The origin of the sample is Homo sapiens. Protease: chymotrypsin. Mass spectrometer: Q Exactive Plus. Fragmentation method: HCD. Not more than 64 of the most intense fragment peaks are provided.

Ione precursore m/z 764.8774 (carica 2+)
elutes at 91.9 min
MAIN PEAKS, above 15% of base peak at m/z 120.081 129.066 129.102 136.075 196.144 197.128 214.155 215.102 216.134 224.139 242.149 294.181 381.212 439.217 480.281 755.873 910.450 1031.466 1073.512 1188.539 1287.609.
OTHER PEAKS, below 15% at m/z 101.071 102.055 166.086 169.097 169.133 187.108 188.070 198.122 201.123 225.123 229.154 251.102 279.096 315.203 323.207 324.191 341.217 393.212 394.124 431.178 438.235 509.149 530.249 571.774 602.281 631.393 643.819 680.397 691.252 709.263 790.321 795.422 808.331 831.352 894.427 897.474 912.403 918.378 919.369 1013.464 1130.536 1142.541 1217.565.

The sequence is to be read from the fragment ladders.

Precursor m/z = 764.8774, charge = 2+, neutral mass = 1527.740 Da.

Reading from the C-terminal end, the y series starts at water plus a proton (19.018):
y1 166.086: +147.068 = F
y2 294.181: +128.095 = K
y3 381.212: +87.031 = S
y4 480.281: +99.069 = V
y6 680.397: +200.116 = possibly L/I + S, or T + V
y7 795.422: +115.025 = D
y8 910.450: +115.028 = D
y9 1073.512: +163.062 = Y
y10 1188.539: +115.027 = D
y11 1287.609: +99.070 = V
From the final y ion to the full peptide (MH+): 241.14 = possibly L/I + Q

For the b series, read from the N-terminus and start from a proton (1.007):
b2 242.149: +241.142 = possibly L/I + Q
b3 341.217: +99.068 = V

Reading, N- to C-terminus: [241.142 Da]VDYDD[200.116 Da]VSKF (unresolved stretches are given as masses).

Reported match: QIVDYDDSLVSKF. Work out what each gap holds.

- QI: calculated 241.143, observed 241.142
- SL: calculated 200.116, observed 200.116
Whole peptide: calculated 1527.746 Da, measured 1527.740.

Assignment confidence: firm, 99%
Explained peaks:
a2: 214.155
internal SK: 216.134
y11: 1287.609
b2: 242.149
y3: 381.212
y10: 1188.539
prec-18(2+): 755.873
y8: 910.450
y2: 294.181
y9: 1073.512
internal VD: 215.102
b2-18: 224.139
y4: 480.281
b4-17: 439.217
immonium Y: 136.075
b9-18: 1031.466
immonium F: 120.081
b10-18: 1130.536
y7: 795.422
b3-17: 324.191
y6: 680.397
b4-18: 438.235
b8-18: 918.378
y1: 166.086
internal DY-28: 251.102
b3-18: 323.207
a1: 101.071
b2-17: 225.123
b3: 341.217
internal DYD: 394.124
b7-18: 831.352
b8-17: 919.369
internal SL: 201.123
b11-18: 1217.565
internal DDSL: 431.178
internal VS-18: 169.097
internal DYDD: 509.149
internal SK-18: 198.122
internal VSK: 315.203
internal VS: 187.108
b5-17: 602.281
internal DY: 279.096